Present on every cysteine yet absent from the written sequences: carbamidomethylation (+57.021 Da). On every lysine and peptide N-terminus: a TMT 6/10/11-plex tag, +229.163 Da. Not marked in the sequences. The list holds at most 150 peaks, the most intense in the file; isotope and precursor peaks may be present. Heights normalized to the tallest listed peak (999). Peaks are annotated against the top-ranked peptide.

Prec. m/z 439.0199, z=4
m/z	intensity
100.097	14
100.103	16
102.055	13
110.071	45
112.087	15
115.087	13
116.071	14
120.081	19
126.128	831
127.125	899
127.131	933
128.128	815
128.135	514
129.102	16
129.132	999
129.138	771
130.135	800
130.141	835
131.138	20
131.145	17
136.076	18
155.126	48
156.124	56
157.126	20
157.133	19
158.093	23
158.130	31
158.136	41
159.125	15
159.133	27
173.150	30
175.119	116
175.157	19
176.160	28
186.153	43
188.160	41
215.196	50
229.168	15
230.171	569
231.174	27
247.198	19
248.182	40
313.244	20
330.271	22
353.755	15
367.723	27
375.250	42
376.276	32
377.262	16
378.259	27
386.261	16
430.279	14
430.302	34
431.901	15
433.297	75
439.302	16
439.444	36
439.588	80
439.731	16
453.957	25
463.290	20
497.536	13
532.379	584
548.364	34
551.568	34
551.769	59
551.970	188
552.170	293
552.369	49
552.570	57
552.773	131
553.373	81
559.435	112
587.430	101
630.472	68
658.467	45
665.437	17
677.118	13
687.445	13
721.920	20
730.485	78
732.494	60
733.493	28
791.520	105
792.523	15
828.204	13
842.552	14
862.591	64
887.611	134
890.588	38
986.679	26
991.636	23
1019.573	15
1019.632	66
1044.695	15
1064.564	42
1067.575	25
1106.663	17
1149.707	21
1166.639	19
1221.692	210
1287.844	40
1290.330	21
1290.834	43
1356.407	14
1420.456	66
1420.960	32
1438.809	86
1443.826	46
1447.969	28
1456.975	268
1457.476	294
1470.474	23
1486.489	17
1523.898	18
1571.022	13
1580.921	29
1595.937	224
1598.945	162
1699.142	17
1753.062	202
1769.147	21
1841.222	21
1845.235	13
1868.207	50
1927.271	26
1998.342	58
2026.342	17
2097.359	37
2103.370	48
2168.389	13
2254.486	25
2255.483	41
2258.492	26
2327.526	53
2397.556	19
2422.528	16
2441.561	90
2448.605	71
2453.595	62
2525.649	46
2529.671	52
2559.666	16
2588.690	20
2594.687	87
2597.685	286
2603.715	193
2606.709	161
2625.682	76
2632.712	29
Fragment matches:
mz,ion
102.055,imm. E
112.087,imm. R-NH3
120.081,imm. F
126.128,reporter
127.125,reporter
127.131,reporter
128.128,reporter
128.135,reporter
129.132,reporter
129.138,reporter
130.135,reporter
130.141,reporter
131.138,reporter
131.145,reporter
158.093,y1-NH3
175.119,y1
230.171,intact tag
231.174,intact tag 13C
367.723,y4 2+
532.379,y2
559.435,a1
587.430,b1
791.520,b3
792.523,b3 13C
862.591,a4
890.588,b4
991.636,a5
1019.573,y7
1019.632,b5
1106.663,b6
1166.639,y8
1221.692,b7
1753.062,prec
Proposed peptide: KFGVESDKR
Estimated probability: 0.99
Other contenders: none in contention
Modifications: only the fixed ones
Elemental formula: C70[13C]12H136N17[15N]3O21
Share of listed intensity explained: 62%
Protein match: Pericentriolar material 1 protein (PCM1, Q15154)
Species: Homo sapiens

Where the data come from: Species of origin: Homo sapiens. Peptides were generated by digestion with trypsin. The experiment used Q Exactive HF-X as its mass spectrometer. These are deconvoluted peaks, so an ion of higher charge, the precursor included, can appear at its 1+ m/z.